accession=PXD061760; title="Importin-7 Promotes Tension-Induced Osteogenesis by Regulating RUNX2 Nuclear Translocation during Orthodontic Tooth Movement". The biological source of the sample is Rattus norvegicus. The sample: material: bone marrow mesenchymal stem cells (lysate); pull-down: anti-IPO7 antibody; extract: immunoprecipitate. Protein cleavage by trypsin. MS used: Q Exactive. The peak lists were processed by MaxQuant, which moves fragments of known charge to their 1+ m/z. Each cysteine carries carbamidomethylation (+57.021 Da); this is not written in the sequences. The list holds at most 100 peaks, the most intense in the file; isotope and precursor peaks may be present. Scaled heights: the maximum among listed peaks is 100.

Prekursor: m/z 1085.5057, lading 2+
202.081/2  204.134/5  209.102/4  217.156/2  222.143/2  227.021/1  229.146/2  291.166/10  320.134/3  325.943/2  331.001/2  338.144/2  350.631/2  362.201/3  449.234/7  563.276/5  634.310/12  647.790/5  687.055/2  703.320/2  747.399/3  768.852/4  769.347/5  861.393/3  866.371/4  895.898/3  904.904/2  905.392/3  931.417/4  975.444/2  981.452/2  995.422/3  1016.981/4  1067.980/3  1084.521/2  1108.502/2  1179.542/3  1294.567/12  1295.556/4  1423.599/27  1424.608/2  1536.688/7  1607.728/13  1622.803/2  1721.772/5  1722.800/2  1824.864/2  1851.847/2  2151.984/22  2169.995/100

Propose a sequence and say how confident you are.
1. HAEQERDELADEIANSASGK: high

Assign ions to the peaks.
202.081 internal NS
204.134 y2
209.102 b2
291.166 y3
320.134 b3-H2O
338.144 b3
362.201 y4
449.234 y5
563.276 y6
634.310 y7
647.790 b11++
747.399 y8
768.852 b13++
769.347 b13++ 13C
861.393 b15++
866.371 b7
895.898 b16-H2O++
904.904 b16++
931.417 b17-H2O++
975.444 b18-NH3++
981.452 y18++
995.422 b8
1016.981 y19++
1108.502 b9
1179.542 b10
1294.567 b11
1423.599 b12
1424.608 b12 13C
1536.688 b13
1607.728 b14
1721.772 b15
2169.995 precursor

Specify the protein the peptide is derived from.
Myosin-10 (Myh10, Q9JLT0), residues 1705 to 1724.

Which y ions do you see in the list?
y2, y3, y4, y5, y6, y7, y8, y18 and y19.